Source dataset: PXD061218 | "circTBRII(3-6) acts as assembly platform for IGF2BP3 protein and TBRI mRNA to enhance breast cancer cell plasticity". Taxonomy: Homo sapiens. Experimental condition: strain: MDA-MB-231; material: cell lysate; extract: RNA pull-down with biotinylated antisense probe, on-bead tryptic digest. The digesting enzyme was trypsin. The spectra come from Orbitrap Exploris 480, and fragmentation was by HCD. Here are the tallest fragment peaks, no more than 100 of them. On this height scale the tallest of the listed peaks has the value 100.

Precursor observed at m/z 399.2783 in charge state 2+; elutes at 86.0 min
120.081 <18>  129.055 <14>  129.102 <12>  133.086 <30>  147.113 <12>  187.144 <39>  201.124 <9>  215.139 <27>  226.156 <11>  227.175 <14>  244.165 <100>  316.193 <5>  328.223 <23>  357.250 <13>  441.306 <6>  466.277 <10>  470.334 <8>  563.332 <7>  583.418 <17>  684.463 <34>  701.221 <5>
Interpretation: ITILLPK
Conf.: confident
Calculated monoisotopic mass: 796.5422 Da
Error: -0.2 ppm
Matched intensity: 76%
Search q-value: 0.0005
From protein: DNA-directed RNA polymerase III subunit RPC7-like (POLR3GL, Q9BT43)
Residues whose order the peaks leave open: none
Assignments:
| m/z | ion |
|---|---|
| 147.113 | y1 |
| 244.165 | y2 |
| 357.250 | y3 |
| 470.334 | y4 |
| 583.418 | y5 |
| 684.463 | y6 |
| 215.139 | b2 |
| 328.223 | b3 |
| 441.306 | b4 |
| 129.102 | y1-H2O |
| 226.156 | y2-H2O |
| 187.144 | a2 |
| 227.175 | int(IL) |